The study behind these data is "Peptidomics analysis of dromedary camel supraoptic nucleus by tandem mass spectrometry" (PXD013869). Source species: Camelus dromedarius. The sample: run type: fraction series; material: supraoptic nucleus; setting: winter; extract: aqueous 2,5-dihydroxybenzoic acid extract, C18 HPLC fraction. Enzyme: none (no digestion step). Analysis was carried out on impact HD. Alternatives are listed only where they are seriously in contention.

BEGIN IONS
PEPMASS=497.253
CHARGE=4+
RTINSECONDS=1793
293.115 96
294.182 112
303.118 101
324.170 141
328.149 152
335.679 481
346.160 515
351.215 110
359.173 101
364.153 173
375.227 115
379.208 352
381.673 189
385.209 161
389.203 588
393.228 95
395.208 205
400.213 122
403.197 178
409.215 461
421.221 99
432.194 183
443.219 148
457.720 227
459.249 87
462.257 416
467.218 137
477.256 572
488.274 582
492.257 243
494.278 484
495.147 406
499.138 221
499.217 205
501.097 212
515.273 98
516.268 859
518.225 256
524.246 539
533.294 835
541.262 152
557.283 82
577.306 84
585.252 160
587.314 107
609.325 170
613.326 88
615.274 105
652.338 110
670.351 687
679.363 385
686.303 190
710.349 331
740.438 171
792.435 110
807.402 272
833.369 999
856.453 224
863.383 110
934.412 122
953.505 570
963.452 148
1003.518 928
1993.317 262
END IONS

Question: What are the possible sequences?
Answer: VAAHHPGDFTPSVHASLDK - secure, 99%

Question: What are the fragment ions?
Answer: {"internal SVH": 324.170, "b(7)^2+": 335.679, "internal AHH": 346.160, "a(4)": 351.215, "internal DFT": 364.153, "y(3)": 375.227, "b(4)": 379.208, "y(7)^2+": 385.209, "internal PSVH": 421.221, "internal AHHP": 443.219, "b(9)-18^2+": 457.720, "y(4)": 462.257, "y(9)^2+": 477.256, "a(5)": 488.274, "internal PSVHA": 492.257, "b(5)": 516.268, "internal PGDFT": 518.225, "y(5)": 533.294, "b(6)": 613.326, "internal PGDFTP": 615.274, "b(7)-18": 652.338, "b(7)": 670.351, "y(8)": 856.453, "y(9)": 953.505}

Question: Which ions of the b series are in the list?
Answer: b4, b5, b6 and b7.

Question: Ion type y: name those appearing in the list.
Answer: y3, y4, y5, y7, y8 and y9.